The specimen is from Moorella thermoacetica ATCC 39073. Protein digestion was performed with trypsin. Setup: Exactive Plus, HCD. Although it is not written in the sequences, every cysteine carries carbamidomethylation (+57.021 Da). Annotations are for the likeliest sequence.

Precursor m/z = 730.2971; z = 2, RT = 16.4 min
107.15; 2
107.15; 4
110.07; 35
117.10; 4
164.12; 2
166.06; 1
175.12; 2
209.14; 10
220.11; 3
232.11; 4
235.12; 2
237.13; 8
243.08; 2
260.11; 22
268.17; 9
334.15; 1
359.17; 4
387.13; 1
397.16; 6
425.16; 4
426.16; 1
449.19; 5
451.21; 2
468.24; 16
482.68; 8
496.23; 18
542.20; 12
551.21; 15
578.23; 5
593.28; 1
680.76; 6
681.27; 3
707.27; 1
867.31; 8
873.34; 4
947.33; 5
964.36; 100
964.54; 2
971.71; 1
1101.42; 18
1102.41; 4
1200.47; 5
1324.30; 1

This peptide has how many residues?
Peptide length = 11 residues.

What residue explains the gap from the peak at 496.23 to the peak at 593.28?
Measured gap 97.05 versus residue mass 97.05: a match to proline (P).

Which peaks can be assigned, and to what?
175.12 → y1 +R
449.19 → y3 +NC
578.23 → y4 +E
707.27 → y5 +E
867.31 → y6 +C
964.36 → y7 +P
482.68 → y7 2+
1101.42 → y8 +H
551.21 → y8 2+
680.76 → y10 2+ +CV
260.11 → b2 +VC
359.17 → b3 +V
496.23 → b4 +H
593.28 → b5 +P
947.33 → y7-NH3
542.20 → y8-H2O 2+
232.11 → a2
468.24 → a4
209.14 → internal VH-CO
235.12 → internal HP
237.13 → internal VH
387.13 → internal PCE
397.16 → internal CVH
110.07 → immonium H

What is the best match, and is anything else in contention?
  VCVHPCEENCR [very strong, 99%]

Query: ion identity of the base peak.
At m/z 964.36: y7, corresponding to the last 7 residues (PCEENCR), charge 1+.

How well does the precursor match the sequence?
Expected m/z 730.2974; deviation -0.4 ppm.

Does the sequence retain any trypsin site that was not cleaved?
None present.

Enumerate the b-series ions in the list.
b2, b3, b4 and b5.